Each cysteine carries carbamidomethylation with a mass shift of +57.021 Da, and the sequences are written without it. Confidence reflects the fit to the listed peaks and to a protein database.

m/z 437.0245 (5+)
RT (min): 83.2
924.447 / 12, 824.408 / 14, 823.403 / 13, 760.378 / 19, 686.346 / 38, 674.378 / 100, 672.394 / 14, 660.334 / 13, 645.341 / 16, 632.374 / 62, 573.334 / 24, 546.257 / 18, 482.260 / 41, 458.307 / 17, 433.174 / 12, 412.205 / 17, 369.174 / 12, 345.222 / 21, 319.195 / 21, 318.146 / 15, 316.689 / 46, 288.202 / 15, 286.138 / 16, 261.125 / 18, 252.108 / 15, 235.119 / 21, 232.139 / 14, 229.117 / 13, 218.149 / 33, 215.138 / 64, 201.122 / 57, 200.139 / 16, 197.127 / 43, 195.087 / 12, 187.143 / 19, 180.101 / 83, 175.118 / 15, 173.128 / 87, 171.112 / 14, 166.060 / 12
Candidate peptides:
1. IM(+15.99)GLDLPHGGHLTHGFYTAK, probability 90%
Error: +1.1 ppm; Cleavages seen: 9 of 19; Observed mass: 2180.086 Da; Residues the ladder does not order: I1-M2, L4-D5, L6-L12, G15-F16, A19-K20
Annotation: b2-CH4SO at 197.127, y2-H2O at 200.139, y2-NH3 at 201.122, y2 at 218.149, int HGG at 252.108, b2 at 261.125, int GLD at 286.138, b3 at 318.146, y3 at 319.195, y7^2 at 412.205, int M(+15.99)GLD at 433.174, y4 at 482.260, b5 at 546.257, y6 at 686.346, y7 at 823.403, y7 13C at 824.408, y8 at 924.447

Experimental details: Proteolysis: trypsin. Spectra were acquired on Q Exactive.